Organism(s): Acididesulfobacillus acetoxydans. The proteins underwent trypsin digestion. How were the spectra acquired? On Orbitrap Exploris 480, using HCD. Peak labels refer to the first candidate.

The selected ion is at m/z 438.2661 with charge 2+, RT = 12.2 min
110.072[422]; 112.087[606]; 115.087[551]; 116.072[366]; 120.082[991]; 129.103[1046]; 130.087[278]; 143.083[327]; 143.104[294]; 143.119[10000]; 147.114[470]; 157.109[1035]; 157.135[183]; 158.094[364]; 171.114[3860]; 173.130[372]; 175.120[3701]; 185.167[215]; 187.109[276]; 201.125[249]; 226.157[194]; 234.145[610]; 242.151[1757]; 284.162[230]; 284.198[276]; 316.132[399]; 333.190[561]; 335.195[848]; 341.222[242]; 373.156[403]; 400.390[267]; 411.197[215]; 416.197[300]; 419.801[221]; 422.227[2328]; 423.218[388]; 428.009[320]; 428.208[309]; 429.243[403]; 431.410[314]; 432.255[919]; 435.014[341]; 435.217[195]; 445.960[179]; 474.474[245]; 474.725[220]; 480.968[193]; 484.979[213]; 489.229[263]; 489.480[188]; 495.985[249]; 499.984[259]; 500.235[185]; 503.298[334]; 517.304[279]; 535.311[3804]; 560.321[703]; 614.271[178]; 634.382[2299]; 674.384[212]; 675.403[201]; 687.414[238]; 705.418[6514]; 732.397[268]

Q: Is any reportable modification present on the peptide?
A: None.

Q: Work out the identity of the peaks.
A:
y1-H2O 129.10
y1-NH3 130.09
a2 143.12
y1 147.11
b2 171.11
IS-CO internal 173.13
IS internal 201.13
y2 234.15
b3 242.15
IAV internal 284.20
y3 335.20
b4 341.22
y4 422.23
y5-H2O 517.30
y5 535.31
y6 634.38
y7-H2O 687.41
y7 705.42

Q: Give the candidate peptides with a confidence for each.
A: GIAVISTSK [99%]